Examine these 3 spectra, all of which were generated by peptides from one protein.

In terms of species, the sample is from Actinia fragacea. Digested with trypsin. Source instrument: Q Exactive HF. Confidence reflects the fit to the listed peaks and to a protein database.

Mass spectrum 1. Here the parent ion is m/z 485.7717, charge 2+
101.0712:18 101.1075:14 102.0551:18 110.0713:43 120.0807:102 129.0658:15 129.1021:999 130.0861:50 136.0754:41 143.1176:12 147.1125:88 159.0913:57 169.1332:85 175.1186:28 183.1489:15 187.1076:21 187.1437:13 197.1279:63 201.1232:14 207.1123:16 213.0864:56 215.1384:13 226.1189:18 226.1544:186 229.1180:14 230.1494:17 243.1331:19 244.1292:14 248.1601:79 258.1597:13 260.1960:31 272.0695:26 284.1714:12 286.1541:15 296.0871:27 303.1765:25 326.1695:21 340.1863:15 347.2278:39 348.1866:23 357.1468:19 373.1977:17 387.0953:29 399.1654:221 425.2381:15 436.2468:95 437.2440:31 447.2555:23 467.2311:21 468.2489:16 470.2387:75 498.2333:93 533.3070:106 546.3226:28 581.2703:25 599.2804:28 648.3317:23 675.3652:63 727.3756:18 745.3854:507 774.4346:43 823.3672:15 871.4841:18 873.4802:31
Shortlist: {"PKPDWVTK": "99%"}
Peak assignments: 101.1075 = imm(K); 129.1021 = y1-H2O; 130.0861 = y1-NH3; 147.1125 = y1; 159.0913 = imm(W); 226.1544 = b2; 230.1494 = y2-H2O; 248.1601 = y2; 347.2278 = y3; 373.1977 = y6^2+; 399.1654 = int. PDW; 437.2440 = y7^2+; 498.2333 = int. PDWV; 533.3070 = y4; 599.2804 = int. PDWVT; 648.3317 = y5; 727.3756 = y6-H2O; 745.3854 = y6; 873.4802 = y7

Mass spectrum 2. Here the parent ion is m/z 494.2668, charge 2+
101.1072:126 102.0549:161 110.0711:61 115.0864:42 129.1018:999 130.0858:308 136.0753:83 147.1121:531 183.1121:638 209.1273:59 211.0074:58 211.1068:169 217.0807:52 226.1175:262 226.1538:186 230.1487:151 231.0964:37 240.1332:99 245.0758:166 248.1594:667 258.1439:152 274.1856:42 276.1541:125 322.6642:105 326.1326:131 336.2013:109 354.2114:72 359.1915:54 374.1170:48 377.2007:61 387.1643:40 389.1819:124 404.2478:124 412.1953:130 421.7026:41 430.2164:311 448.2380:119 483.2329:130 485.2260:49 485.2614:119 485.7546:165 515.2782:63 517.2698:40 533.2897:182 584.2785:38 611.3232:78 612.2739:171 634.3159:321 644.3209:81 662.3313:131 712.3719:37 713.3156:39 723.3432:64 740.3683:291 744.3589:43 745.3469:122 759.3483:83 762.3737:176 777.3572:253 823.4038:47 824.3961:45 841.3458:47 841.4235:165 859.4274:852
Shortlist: {"KPQWAQ(+0.98)TK": "99%"}
Peak assignments: 101.1072 = a1; 129.1018 = y1-H2O; 130.0858 = y1-NH3; 147.1121 = y1; 209.1273 = b2-NH3; 226.1175 = int. PQ; 226.1538 = b2; 230.1487 = y2-H2O; 231.0964 = int. Q(+0.98)T; 248.1594 = y2; 336.2013 = b3-H2O; 354.2114 = b3; 359.1915 = y3-H2O; 377.2007 = y3; 387.1643 = int. WAQ(+0.98); 412.1953 = int. PQW; 421.7026 = y7-NH3^2+; 430.2164 = y7^2+; 448.2380 = y4; 483.2329 = int. PQWA; 485.2614 = prec-H2O^2+; 485.7546 = prec-NH3^2+; 611.3232 = b5; 612.2739 = int. PQWAQ(+0.98); 634.3159 = y5; 712.3719 = a6; 723.3432 = b6-NH3; 740.3683 = b6; 744.3589 = y6-H2O; 745.3469 = y6-NH3; 762.3737 = y6; 823.4038 = b7-H2O; 824.3961 = b7-NH3; 841.4235 = b7; 859.4274 = y7

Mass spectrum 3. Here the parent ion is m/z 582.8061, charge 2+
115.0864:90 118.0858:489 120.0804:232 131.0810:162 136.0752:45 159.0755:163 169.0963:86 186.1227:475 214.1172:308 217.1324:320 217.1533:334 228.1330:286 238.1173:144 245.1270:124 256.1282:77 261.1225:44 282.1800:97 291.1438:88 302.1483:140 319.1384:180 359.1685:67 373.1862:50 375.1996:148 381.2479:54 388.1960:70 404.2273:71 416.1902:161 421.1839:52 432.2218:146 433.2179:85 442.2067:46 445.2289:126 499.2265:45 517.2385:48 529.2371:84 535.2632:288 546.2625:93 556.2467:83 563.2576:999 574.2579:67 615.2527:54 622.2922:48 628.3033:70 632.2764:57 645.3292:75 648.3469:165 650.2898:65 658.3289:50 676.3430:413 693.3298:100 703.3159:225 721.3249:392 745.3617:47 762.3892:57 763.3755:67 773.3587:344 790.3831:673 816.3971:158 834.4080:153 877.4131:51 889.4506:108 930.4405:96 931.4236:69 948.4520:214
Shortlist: {"ASPFGGGFINVV": "99%"}
Peak assignments: 118.0858 = y1; 120.0804 = imm(F); 131.0810 = a2; 159.0755 = b2; 217.1533 = y2; 228.1330 = a3; 238.1173 = b3-H2O; 256.1282 = b3; 302.1483 = int. PFG; 319.1384 = int. FGGG; 359.1685 = int. PFGG; 375.1996 = int. FIN; 416.1902 = int. PFGGG; 432.2218 = int. GFIN; 442.2067 = b5-H2O; 499.2265 = b6-H2O; 517.2385 = b6; 546.2625 = a7; 556.2467 = b7-H2O; 563.2576 = int. PFGGGF; 574.2579 = b7; 693.3298 = a8; 703.3159 = b8-H2O; 721.3249 = b8; 816.3971 = b9-H2O; 834.4080 = b9; 930.4405 = b10-H2O; 931.4236 = b10-NH3; 948.4520 = b10

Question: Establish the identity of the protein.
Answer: RNA-binding protein 25-like isoform X1 (LOC116309075, A0A6P8J6Q8, Actinia tenebrosa).

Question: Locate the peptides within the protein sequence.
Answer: ASPFGGGFINVV (311-322), PKPDWVTK (346-353), KPQWAQTK (378-385).

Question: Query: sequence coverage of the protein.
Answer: Sequence coverage is 6% (28 of 441 residues).